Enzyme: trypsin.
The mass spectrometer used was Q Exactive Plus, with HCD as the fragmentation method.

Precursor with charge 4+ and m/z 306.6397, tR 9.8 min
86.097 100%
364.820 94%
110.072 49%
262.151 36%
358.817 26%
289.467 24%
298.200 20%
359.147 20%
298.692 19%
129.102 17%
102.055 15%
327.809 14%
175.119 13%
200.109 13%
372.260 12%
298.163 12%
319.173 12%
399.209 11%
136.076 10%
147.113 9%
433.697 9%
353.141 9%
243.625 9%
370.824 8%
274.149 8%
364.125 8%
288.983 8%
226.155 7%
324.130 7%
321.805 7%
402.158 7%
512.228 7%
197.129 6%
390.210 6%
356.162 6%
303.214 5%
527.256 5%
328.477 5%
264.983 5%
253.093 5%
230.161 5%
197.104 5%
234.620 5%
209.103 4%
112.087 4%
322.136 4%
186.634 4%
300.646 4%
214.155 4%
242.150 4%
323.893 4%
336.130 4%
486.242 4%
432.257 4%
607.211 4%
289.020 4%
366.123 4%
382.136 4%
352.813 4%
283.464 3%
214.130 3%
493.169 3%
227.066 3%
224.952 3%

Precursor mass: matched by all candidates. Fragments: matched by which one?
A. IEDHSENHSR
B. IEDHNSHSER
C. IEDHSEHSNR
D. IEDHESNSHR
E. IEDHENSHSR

The answer is E.

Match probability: 99%
Marked peaks: [(86.097, "immonium L/I"), (102.055, "immonium E"), (110.072, "immonium H"), (112.087, "immonium R-NH3"), (175.119, "y1"), (200.109, "y3²⁺"), (234.620, "y4-H2O²⁺"), (243.625, "y4²⁺"), (253.093, "int. DH"), (262.151, "y2"), (289.467, "y7³⁺"), (300.646, "y5²⁺"), (327.809, "y8³⁺"), (356.162, "y6-H2O²⁺"), (364.125, "int. EDH-H2O"), (370.824, "y9³⁺"), (382.136, "int. EDH"), (399.209, "y3"), (433.697, "y7²⁺"), (486.242, "y4")]